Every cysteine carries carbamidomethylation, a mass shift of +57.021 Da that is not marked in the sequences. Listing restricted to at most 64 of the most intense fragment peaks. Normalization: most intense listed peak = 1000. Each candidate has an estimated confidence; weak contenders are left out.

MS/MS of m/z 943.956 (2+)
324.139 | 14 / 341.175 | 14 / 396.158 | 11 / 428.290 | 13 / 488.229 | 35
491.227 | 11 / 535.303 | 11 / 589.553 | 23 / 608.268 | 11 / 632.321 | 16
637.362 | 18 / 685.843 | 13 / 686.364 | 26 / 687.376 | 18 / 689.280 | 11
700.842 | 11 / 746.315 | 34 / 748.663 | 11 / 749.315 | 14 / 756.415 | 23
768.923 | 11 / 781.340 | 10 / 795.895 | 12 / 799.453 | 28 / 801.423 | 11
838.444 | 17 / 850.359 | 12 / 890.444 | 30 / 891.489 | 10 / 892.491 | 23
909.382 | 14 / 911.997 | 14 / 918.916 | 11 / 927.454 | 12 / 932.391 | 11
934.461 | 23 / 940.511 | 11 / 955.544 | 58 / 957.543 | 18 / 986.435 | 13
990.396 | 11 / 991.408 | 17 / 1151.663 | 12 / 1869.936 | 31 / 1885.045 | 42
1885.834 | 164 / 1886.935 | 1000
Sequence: (pyro)-QTQFEEWGVIGGPDKGR, low
Matched peaks: 686.364 = y7, 799.453 = y8 +I, 955.544 = y10 +GV, 932.391 = b7

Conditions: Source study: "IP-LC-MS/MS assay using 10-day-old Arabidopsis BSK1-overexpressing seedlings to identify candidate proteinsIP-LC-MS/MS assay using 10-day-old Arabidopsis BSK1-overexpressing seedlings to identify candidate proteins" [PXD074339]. Source organism: Arabidopsis thaliana. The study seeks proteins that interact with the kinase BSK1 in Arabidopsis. Sample details: material: seedlings; time: 10 days; extract: anti-GFP immunoprecipitation. For digestion, trypsin was used. Instrument: timsTOF Pro (fragmentation by CID).